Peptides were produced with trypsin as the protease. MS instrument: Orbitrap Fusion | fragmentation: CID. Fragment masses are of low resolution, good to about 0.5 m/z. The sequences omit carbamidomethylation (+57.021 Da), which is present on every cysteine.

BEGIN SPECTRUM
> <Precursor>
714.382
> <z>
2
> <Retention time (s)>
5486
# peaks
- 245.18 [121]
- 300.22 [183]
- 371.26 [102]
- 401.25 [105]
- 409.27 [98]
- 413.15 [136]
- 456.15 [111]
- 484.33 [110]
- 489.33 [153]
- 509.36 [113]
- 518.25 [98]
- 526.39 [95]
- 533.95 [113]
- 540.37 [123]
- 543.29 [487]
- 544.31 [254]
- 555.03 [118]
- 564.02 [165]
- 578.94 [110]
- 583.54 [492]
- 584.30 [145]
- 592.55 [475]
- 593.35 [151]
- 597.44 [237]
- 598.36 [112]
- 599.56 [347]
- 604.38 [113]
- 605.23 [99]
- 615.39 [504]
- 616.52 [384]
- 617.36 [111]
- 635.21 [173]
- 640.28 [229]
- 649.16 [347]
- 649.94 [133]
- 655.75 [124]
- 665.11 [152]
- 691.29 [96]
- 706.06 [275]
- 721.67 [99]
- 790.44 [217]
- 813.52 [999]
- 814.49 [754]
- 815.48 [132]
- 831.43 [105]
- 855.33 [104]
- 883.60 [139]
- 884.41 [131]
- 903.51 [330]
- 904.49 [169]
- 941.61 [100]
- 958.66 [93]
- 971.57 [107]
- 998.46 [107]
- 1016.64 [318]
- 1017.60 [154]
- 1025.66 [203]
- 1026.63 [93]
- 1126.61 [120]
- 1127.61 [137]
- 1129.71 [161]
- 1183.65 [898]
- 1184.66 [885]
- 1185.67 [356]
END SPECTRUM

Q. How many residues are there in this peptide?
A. 13 residues long.

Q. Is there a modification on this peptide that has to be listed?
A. No.

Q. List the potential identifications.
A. IMRPTDVPDTGLL (almost certain, 99%)

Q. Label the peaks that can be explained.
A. 518.25 is y5, 615.39 is y6, 1183.65 is y11, 401.25 is b3, 599.56 is b5, 813.52 is b7, 1025.66 is b9, 1126.61 is b10, 564.02 is b10²⁺, 245.18 is b2 or y2, 583.54 is y11-H2O²⁺ or b11-H2O²⁺, 592.55 is y11²⁺ or b11²⁺, 649.16 is b12²⁺ or y12-H2O²⁺, 1026.63 is b9 isotope

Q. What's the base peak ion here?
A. Peak m/z 813.52 -> b7: the first 7 residues (IMRPTDV), charge 1+.

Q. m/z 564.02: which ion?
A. m/z 564.02 is labelled b10²⁺, which refers to the first 10 residues (IMRPTDVPDT), charge 2+.